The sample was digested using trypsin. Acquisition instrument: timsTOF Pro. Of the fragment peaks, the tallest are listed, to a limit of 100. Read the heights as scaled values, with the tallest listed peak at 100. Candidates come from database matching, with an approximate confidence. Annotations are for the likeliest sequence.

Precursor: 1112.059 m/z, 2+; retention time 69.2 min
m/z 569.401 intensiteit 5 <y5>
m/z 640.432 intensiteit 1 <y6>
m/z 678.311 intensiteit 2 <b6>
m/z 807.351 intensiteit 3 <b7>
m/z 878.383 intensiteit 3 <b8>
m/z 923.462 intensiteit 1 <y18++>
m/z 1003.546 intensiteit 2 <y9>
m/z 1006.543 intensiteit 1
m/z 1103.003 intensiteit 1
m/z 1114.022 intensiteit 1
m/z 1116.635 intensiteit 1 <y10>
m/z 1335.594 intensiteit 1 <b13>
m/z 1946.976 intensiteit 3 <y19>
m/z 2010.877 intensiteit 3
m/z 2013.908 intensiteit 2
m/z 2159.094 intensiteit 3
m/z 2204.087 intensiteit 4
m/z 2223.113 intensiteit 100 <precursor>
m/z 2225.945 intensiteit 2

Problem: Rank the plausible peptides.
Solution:
1. YITGENEAGATIDM[+15.9949]TAPVLIK | 99%